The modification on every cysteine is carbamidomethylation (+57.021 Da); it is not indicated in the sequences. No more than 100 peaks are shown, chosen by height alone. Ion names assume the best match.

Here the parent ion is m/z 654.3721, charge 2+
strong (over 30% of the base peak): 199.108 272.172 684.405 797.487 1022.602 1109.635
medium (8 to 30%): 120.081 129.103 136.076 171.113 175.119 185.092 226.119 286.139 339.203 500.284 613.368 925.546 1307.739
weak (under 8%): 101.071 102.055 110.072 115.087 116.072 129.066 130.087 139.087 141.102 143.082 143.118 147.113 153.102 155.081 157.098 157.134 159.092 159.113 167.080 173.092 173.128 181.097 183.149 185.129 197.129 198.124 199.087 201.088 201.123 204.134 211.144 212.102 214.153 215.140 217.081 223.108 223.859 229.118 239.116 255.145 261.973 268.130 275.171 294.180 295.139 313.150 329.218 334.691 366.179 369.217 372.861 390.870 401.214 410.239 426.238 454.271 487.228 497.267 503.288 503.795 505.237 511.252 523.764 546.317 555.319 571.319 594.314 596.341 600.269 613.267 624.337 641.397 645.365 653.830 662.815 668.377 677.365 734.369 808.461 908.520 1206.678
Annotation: y1 (175.119); y2 (272.172); y3 (401.214); y4 (500.284); y5 (613.368); y6 (684.405); y7 (797.487); y8 (925.546); y9 (1022.602); y10 (1109.635); y10 2+ (555.319); y11 (1206.678); b2 (199.108); b3 (286.139); b5 (511.252); b6 (624.337); b8 (808.461); y2-NH3 (255.145); y5-NH3 (596.341); y8-NH3 (908.520); y8-H2O 2+ (454.271); y9-NH3 2+ (503.288); y10-H2O 2+ (546.317); b2-H2O (181.097); b3-H2O (268.130); b7-H2O (677.365); a2 (171.113); precursor-H2O 2+ (645.365); precursor (1307.739); internal-PS-CO (157.098); internal-LA-CO (157.134); internal-PS-H2O (167.080); internal-PS (185.092); internal-LA (185.129); internal-PQ-CO (198.124); internal-VE-CO (201.123); internal-PQ (226.119); internal-VE (229.118); internal-SPQ-H2O (295.139); internal-SPQ (313.150); internal-PQL (339.203); internal-PQLA (410.239); internal-SPQL (426.238); Imm-Q (101.071); Imm-E (102.055)
Possible identities:
- TPSPQLAIVEPR | 99%
Mods: none
Formula: C58H98N16O18
Error: +3.9 ppm
Share of listed intensity explained: 81%
Backbone bonds with an ion: 11 of 11
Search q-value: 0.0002

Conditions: Species of origin: Verticillium dahliae JR2. Sample conditions: strain: JR2; material: mycelium; medium: simulated xylem medium; time: 2 days; extract: GFP pull-down eluate. Peptides were generated by digestion with trypsin. These spectra were measured on Q Exactive HF. Charge deconvolution was applied to those fragments whose charge was readable.